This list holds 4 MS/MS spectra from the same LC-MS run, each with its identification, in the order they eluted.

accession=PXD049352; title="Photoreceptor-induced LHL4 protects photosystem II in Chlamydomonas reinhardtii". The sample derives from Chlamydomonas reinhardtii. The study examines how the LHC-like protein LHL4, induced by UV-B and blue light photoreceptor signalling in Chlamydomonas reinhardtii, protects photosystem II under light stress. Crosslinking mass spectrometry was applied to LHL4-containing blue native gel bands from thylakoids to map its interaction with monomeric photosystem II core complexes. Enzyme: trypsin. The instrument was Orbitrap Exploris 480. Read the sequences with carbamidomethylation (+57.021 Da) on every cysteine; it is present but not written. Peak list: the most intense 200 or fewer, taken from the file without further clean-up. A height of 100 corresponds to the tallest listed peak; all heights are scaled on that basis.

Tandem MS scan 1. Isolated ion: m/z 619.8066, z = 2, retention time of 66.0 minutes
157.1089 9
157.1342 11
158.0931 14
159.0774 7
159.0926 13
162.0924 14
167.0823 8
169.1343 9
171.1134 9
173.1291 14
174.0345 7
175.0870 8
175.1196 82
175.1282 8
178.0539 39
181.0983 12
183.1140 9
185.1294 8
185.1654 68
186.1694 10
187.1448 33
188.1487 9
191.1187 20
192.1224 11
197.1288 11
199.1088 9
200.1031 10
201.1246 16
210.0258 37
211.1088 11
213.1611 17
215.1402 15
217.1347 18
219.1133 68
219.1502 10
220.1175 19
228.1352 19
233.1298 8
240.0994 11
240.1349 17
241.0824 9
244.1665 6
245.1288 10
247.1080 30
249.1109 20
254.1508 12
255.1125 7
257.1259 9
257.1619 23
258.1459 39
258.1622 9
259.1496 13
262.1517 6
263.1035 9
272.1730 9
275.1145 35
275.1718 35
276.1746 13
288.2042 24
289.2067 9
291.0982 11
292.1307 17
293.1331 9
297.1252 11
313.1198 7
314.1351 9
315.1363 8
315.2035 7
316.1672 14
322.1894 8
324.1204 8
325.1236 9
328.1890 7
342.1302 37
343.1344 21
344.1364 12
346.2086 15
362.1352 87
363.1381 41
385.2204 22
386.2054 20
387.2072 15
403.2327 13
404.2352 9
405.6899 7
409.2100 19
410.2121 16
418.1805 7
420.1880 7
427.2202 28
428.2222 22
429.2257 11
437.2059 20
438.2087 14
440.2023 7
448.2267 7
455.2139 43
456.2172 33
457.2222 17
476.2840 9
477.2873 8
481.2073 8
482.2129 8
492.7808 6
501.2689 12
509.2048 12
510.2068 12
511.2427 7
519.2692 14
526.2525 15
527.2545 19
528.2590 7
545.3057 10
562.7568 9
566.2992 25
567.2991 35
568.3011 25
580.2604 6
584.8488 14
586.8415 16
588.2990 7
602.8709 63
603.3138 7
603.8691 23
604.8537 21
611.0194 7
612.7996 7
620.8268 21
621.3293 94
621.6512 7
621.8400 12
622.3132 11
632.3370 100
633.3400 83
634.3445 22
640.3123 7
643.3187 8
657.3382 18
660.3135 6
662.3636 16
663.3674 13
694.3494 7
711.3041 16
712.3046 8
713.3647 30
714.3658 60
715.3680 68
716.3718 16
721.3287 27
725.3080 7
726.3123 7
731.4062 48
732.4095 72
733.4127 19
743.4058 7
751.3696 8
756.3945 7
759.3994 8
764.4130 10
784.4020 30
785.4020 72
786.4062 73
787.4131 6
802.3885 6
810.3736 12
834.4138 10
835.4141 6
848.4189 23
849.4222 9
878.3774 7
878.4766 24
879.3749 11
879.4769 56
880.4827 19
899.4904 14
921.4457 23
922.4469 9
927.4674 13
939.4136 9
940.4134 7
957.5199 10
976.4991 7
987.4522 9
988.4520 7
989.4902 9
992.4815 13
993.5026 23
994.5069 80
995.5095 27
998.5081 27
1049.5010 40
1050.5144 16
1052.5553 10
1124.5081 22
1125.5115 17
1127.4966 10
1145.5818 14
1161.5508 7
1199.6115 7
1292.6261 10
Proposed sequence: [Gln->pyro-Glu]-QETLAFYQQK
Conf.: 0.90
Monoisotopic mass: 1237.5979 Da
Intensity explained: 12%
Fragment assignments:
  275.1718 y2 +QK
  403.2327 y3 +Q
  566.2992 y4 +Y
  713.3647 y5 +F
  784.4020 y6 +A
  241.0824 b2 +[Gln->pyro-Glu]-QE
  342.1302 b3 +T
  455.2139 b4 +L
  526.2525 b5 +A
  257.1619 y2-H2O
  258.1459 y2-NH3
  385.2204 y3-H2O
  386.2054 y3-NH3
  324.1204 b3-H2O
  437.2059 b4-H2O
  314.1351 a3
  427.2202 a4
  258.1622 y2-H2O M+1
  259.1496 y2-NH3 M+1
  276.1746 y2 M+1

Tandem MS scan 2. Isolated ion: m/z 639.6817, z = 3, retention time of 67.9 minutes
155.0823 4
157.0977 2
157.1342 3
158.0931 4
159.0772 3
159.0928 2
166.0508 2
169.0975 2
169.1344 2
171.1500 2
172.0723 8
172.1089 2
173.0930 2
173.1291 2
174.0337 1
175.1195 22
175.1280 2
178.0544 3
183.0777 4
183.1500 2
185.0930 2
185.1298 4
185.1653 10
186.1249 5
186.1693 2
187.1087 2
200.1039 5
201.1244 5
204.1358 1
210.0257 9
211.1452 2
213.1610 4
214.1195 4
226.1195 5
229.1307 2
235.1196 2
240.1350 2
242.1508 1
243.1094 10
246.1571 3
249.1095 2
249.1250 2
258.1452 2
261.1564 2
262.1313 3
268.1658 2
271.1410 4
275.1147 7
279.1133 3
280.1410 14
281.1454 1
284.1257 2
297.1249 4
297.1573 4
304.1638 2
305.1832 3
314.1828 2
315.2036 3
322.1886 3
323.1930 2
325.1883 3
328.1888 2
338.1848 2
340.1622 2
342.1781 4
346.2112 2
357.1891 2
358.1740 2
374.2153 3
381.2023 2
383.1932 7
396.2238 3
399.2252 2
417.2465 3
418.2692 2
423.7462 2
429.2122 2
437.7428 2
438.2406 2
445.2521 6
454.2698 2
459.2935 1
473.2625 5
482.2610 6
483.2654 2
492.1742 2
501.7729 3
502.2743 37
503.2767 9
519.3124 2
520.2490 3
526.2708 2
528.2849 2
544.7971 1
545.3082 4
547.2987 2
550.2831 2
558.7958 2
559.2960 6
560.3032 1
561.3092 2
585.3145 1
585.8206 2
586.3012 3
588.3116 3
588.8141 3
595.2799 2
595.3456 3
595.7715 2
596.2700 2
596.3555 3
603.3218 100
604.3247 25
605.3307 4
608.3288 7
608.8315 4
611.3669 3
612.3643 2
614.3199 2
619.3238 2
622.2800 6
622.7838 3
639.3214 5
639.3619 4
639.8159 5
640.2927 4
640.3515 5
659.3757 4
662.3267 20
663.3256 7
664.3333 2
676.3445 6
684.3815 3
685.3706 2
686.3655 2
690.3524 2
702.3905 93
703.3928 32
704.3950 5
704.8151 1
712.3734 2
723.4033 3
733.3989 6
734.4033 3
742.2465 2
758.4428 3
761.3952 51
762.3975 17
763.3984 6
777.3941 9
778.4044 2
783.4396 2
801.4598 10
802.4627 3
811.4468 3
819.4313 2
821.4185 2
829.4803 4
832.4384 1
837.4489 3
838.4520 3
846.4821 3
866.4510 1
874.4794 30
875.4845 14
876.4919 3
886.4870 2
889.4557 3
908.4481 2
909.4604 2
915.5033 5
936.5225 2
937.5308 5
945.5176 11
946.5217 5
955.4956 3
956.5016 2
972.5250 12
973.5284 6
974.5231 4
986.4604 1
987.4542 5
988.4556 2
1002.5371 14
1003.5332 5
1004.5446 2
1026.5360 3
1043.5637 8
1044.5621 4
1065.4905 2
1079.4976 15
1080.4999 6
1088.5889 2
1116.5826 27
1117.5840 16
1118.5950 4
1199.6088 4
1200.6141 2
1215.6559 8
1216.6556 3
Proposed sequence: AAHPGLDVIAGNVVTGAQAR
Conf.: 0.99
Monoisotopic mass: 1916.0228 Da
Intensity explained: 73%
Fragment assignments:
  175.1195 y1 +R
  246.1571 y2 +A
  374.2153 y3 +Q
  445.2521 y4 +A
  502.2743 y5 +G
  603.3218 y6 +T
  702.3905 y7 +V
  801.4598 y8 +V
  915.5033 y9 +N
  972.5250 y10 +G
  1043.5637 y11 +A
  280.1410 b3 +AAH
  547.2987 b6 +PGL
  662.3267 b7 +D
  761.3952 b8 +V
  381.2023 b8++
  874.4794 b9 +I
  437.7428 b9++
  945.5176 b10 +A
  473.2625 b10++
  1002.5371 b11 +G
  501.7729 b11++
  1116.5826 b12 +N
  558.7958 b12++
  1215.6559 b13 +V
  608.3288 b13++
  158.0931 y1-NH3
  229.1307 y2-NH3
  357.1891 y3-NH3
  585.3145 y6-H2O
  586.3012 y6-NH3
  684.3815 y7-H2O
  685.3706 y7-NH3
  955.4956 y10-NH3
  1026.5360 y11-NH3
  262.1313 b3-H2O
  550.2831 b12-NH3++
  733.3989 a8
  846.4821 a9
  1088.5889 a12
  155.0823 int. PG
  157.1342 int. IA-CO
  159.0772 int. TG
  172.0723 int. GN
  172.1089 int. AQ-CO
  173.1291 int. VT-CO
  185.1298 int. IA
  185.1653 int. VI-CO
  186.1249 int. NV-CO
  200.1039 int. AQ
  201.1244 int. VT
  213.1610 int. VI
  214.1195 int. NV
  235.1196 int. HP
  240.1350 int. VTG-H2O
  242.1508 int. IAG
  243.1094 int. AGN
  258.1452 int. VTG
  268.1658 int. PGL
  271.1410 int. GNV
  328.1888 int. LDV
  342.1781 int. AGNV
  358.1740 int. TGAQ
  383.1932 int. PGLD
  399.2252 int. DVIA
  482.2610 int. PGLDV
  595.3456 int. PGLDVI
  186.1693 int. VI-CO M+1
  281.1454 b3 M+1
  483.2654 int. PGLDV M+1
  503.2767 y5 M+1
  604.3247 y6 M+1
  605.3307 y6 M+2
  608.8315 b13++ M+1
  663.3256 b7 M+1
  664.3333 b7 M+2
  703.3928 y7 M+1
  704.3950 y7 M+2
  734.4033 a8 M+1
  762.3975 b8 M+1
  763.3984 b8 M+2
  802.4627 y8 M+1
  875.4845 b9 M+1
  876.4919 b9 M+2
  946.5217 b10 M+1
  956.5016 y10-NH3 M+1
  973.5284 y10 M+1
  974.5231 y10 M+2
  1003.5332 b11 M+1
  1004.5446 b11 M+2
  1044.5621 y11 M+1
  1117.5840 b12 M+1
  1118.5950 b12 M+2
  1216.6556 b13 M+1

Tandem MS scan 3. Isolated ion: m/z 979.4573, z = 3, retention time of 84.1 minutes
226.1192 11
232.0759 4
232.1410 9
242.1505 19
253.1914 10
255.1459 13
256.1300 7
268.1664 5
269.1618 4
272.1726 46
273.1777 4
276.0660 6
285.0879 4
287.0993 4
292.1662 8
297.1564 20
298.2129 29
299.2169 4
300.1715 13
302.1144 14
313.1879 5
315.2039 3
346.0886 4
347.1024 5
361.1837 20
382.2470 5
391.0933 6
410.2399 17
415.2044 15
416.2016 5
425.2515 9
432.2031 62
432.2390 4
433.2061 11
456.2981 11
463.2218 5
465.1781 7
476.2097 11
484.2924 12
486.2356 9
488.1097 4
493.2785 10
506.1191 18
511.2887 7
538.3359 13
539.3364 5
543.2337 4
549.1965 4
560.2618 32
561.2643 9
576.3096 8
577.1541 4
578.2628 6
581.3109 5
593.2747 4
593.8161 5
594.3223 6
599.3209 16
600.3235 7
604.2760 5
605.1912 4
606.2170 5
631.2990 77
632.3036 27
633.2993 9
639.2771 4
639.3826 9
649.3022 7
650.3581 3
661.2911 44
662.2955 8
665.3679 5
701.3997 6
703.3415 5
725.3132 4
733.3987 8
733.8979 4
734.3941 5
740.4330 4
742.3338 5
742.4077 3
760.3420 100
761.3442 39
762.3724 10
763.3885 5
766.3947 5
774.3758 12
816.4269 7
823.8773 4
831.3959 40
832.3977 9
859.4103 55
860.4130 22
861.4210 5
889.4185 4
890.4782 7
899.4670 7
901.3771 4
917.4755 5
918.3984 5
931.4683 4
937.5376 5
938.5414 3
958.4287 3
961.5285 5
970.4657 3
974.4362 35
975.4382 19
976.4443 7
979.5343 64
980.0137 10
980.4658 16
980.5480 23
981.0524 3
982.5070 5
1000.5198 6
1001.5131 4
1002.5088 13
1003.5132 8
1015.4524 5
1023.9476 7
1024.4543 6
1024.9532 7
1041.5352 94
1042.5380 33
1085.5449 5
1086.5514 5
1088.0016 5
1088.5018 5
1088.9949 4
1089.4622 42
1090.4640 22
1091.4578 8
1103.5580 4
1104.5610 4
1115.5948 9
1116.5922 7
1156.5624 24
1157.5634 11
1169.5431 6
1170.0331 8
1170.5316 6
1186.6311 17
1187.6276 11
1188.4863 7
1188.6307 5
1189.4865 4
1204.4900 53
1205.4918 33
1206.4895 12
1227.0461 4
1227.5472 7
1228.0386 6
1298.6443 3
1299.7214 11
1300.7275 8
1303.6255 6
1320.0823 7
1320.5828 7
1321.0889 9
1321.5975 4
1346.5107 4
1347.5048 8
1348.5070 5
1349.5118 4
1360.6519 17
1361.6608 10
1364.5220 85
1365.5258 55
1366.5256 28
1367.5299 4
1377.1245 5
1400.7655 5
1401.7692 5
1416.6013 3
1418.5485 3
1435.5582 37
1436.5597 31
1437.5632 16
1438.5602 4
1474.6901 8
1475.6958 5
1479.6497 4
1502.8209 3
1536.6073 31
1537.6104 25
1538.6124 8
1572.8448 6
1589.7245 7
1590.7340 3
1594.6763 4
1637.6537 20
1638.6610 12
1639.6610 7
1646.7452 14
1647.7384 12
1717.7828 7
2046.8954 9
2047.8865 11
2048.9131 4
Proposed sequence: LALWDYKPGAALTTACDDDVEAQCPR
Conf.: 0.99
Monoisotopic mass: 2935.3480 Da
Intensity explained: 62%
Fragment assignments:
  272.1726 y2 +PR
  432.2031 y3 +C
  560.2618 y4 +Q
  631.2990 y5 +A
  760.3420 y6 +E
  859.4103 y7 +V
  974.4362 y8 +D
  1089.4622 y9 +D
  1204.4900 y10 +D
  1364.5220 y11 +C
  1435.5582 y12 +A
  1536.6073 y13 +T
  1637.6537 y14 +T
  2046.8954 y19
  1023.9476 y19++
  1088.0016 y20++ +K
  1227.0461 y22++ +DY
  1320.0823 y23++ +W
  298.2129 b3 +LAL
  484.2924 b4 +W
  599.3209 b5 +D
  890.4782 b7 +YK
  1115.5948 b10 +PGA
  1186.6311 b11 +A
  593.8161 b11++
  1299.7214 b12 +L
  650.3581 b12++
  1400.7655 b13 +T
  1572.8448 b15 +TA
  255.1459 y2-NH3
  543.2337 y4-NH3
  742.3338 y6-H2O
  1346.5107 y11-H2O
  1347.5048 y11-NH3
  581.3109 b5-H2O
  742.4077 b14-H2O++
  456.2981 a4
  226.1192 int. PGA
  232.0759 int. AC
  276.0660 int. CD
  292.1662 int. YK
  297.1564 int. PGAA
  300.1715 int. LW
  302.1144 int. WD
  313.1879 int. GAAL
  346.0886 int. DDD
  347.1024 int. ACD
  391.0933 int. CDD
  410.2399 int. PGAAL
  465.1781 int. WDY
  486.2356 int. ALWD
  506.1191 int. CDDD
  511.2887 int. PGAALT
  578.2628 int. LWDY
  593.2747 int. WDYK
  273.1777 y2 M+1
  299.2169 b3 M+1
  433.2061 y3 M+1
  561.2643 y4 M+1
  594.3223 b11++ M+1
  600.3235 b5 M+1
  632.3036 y5 M+1
  761.3442 y6 M+1
  860.4130 y7 M+1
  861.4210 y7 M+2
  975.4382 y8 M+1
  976.4443 y8 M+2
  1024.4543 y19++ M+1
  1024.9532 y19++ M+2
  1088.5018 y20++ M+1
  1088.9949 y20++ M+2
  1090.4640 y9 M+1
  1091.4578 y9 M+2
  1116.5922 b10 M+1
  1187.6276 b11 M+1
  1188.6307 b11 M+2
  1205.4918 y10 M+1
  1206.4895 y10 M+2
  1227.5472 y22++ M+1
  1228.0386 y22++ M+2
  1300.7275 b12 M+1
  1320.5828 y23++ M+1
  1321.0889 y23++ M+2
  1321.5975 y23++ M+3
  1348.5070 y11-NH3 M+1
  1349.5118 y11-NH3 M+2
  1365.5258 y11 M+1
  1366.5256 y11 M+2
  1367.5299 y11 M+3
  1401.7692 b13 M+1
  1436.5597 y12 M+1
  1437.5632 y12 M+2
  1438.5602 y12 M+3
  1537.6104 y13 M+1
  1538.6124 y13 M+2
  1638.6610 y14 M+1
  1639.6610 y14 M+2
  2047.8865 y19 M+1

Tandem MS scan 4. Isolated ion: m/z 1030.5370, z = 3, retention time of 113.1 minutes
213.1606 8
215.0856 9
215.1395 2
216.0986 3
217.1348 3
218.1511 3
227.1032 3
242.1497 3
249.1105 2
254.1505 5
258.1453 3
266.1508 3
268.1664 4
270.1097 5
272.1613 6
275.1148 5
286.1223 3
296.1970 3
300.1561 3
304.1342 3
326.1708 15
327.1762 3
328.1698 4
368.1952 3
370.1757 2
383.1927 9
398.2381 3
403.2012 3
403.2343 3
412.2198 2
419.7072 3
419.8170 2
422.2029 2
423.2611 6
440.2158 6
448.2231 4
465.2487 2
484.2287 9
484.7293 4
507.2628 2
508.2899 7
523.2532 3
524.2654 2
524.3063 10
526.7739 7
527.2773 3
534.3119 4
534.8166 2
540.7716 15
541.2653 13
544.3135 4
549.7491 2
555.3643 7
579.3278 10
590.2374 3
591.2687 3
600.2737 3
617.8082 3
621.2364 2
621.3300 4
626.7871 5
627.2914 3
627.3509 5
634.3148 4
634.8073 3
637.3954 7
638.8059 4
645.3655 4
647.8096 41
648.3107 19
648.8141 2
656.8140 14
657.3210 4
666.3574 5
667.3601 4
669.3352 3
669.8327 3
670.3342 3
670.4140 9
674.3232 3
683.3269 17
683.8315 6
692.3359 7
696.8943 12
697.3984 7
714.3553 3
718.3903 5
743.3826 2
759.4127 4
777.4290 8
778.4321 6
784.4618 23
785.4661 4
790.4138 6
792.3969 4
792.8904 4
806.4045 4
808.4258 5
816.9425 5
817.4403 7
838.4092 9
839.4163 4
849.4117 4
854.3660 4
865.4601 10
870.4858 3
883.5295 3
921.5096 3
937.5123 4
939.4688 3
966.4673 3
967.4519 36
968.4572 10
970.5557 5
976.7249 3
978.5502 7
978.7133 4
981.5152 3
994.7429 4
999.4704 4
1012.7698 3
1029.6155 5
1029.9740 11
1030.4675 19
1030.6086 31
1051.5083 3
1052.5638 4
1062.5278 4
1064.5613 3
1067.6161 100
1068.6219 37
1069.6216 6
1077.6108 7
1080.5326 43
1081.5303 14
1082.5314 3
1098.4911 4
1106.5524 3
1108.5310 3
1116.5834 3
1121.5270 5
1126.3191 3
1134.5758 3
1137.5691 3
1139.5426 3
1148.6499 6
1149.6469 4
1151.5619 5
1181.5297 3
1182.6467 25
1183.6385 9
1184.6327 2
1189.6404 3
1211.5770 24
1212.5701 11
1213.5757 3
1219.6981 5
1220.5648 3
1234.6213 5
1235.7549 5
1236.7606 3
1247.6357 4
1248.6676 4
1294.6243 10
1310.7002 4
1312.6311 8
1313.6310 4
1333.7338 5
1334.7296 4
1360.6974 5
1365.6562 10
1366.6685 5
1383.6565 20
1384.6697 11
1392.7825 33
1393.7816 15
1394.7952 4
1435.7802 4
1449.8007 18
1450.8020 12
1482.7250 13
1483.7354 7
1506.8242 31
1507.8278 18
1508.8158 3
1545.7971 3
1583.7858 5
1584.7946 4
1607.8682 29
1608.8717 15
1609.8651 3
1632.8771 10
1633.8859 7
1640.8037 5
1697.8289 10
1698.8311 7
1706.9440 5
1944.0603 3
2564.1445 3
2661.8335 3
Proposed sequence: LGSLHASGDELMTAVTGGPLDPSVFLTYLK
Conf.: 0.99
Monoisotopic mass: 3088.5791 Da
Intensity explained: 65%
Fragment assignments:
  423.2611 y3 +YLK
  524.3063 y4 +T
  637.3954 y5 +L
  784.4618 y6 +F
  883.5295 y7 +V
  970.5557 y8 +S
  1067.6161 y9 +P
  534.3119 y9++
  1182.6467 y10 +D
  1392.7825 y12 +PL
  696.8943 y12++
  1449.8007 y13 +G
  1506.8242 y14 +G
  1607.8682 y15 +T
  1706.9440 y16 +V
  258.1453 b3 +LGS
  508.2899 b5 +LH
  579.3278 b6 +A
  666.3574 b7 +S
  838.4092 b9 +GD
  419.7072 b9++
  967.4519 b10 +E
  484.2287 b10++
  1080.5326 b11 +L
  540.7716 b11++
  1211.5770 b12 +M
  1312.6311 b13 +T
  656.8140 b13++
  1383.6565 b14 +A
  692.3359 b14++
  1482.7250 b15 +V
  1583.7858 b16 +T
  792.3969 b16++
  1640.8037 b17 +G
  1697.8289 b18 +G
  849.4117 b18++
  1247.6357 y24-NH3++
  1062.5278 b11-H2O
  1294.6243 b13-H2O
  647.8096 b13-H2O++
  1365.6562 b14-H2O
  683.3269 b14-H2O++
  1051.5083 b22-H2O++
  215.1395 int. LT
  216.0986 int. ASG
  254.1505 int. TAV-H2O
  268.1664 int. GPL
  272.1613 int. TAV
  286.1223 int. MTA-H2O
  304.1342 int. MTA
  326.1708 int. PLD
  383.1927 int. GPLD
  403.2012 int. MTAV
  544.3135 int. PSVFL
  645.3655 int. PSVFLT
  327.1762 int. PLD M+1
  484.7293 b10++ M+1
  534.8166 y9++ M+1
  648.3107 b13-H2O++ M+1
  648.8141 b13-H2O++ M+2
  657.3210 b13++ M+1
  667.3601 b7 M+1
  683.8315 b14-H2O++ M+1
  697.3984 y12++ M+1
  785.4661 y6 M+1
  839.4163 b9 M+1
  968.4572 b10 M+1
  1068.6219 y9 M+1
  1069.6216 y9 M+2
  1081.5303 b11 M+1
  1082.5314 b11 M+2
  1212.5701 b12 M+1
  1213.5757 b12 M+2
  1313.6310 b13 M+1
  1366.6685 b14-H2O M+1
  1384.6697 b14 M+1
  1393.7816 y12 M+1
  1394.7952 y12 M+2
  1450.8020 y13 M+1
  1483.7354 b15 M+1
  1507.8278 y14 M+1
  1584.7946 b16 M+1
  1608.8717 y15 M+1
  1609.8651 y15 M+2
  1698.8311 b18 M+1